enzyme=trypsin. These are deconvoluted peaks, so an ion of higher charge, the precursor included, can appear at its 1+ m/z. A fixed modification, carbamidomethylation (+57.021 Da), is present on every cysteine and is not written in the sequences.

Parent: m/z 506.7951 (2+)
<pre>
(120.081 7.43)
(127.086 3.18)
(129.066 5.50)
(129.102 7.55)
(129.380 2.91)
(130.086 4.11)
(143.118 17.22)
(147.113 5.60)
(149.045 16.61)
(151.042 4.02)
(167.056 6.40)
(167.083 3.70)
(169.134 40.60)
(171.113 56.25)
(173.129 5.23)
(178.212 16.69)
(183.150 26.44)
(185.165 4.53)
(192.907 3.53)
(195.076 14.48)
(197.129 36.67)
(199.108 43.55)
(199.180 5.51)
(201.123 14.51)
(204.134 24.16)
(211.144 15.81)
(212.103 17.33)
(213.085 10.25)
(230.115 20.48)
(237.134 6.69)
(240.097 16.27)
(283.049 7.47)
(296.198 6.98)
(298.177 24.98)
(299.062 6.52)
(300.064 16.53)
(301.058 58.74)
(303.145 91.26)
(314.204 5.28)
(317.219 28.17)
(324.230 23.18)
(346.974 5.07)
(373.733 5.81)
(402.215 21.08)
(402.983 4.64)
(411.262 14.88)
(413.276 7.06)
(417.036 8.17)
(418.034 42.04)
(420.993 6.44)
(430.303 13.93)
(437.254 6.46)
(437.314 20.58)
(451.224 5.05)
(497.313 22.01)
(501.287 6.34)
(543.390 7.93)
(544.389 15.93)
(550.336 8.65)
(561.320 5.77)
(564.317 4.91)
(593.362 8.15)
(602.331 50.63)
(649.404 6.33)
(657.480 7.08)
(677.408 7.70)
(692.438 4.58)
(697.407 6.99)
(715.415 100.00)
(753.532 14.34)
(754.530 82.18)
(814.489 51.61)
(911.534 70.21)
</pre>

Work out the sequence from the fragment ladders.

From precursor m/z 506.7951 and charge 2+, the neutral mass comes to 1011.576 Da.

y ions in order from the C-terminus, measured from water plus a proton (19.018):
y2 303.145: +284.127 = a gap that may be F + H (this step gives no order)
y3 402.215: +99.070 = V
y4 501.287: +99.072 = V
y5 602.331: +101.044 = T
y6 715.415: +113.084 = L/I
y7 814.489: +99.074 = V
y8 911.534: +97.045 = P
What is left from the last y ion to MH+: 101.05 = T

We read the b series from the N-terminus, starting from a proton (1.007):
b2 199.108: +198.101 = a gap that may be P + T (this step gives no order)
b3 298.177: +99.069 = V
b4 411.262: +113.085 = L/I

From these steps alone: TPVLTVV<gap 284.127>. Leu and Ile weigh the same, so both are written L.

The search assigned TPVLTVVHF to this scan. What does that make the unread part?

The gap of 284.127 is HF, calculated 284.127.
The peptide's calculated mass is 1011.575 Da.

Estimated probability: 0.99
Explained peaks: y2 303.145, y3 402.215, y4 501.287, y5 602.331, y6 715.415, y7 814.489, y8 911.534, b2 199.108, b3 298.177, b4 411.262, y6-H2O 697.407, b6-H2O 593.362, b7-H2O 692.438, a2 171.113, PV-CO internal 169.134, TV-CO internal 173.129, PV internal 197.129, TV internal 201.123, VH internal 237.134, VLTV internal 413.276, TVVH internal 437.254, imm F 120.081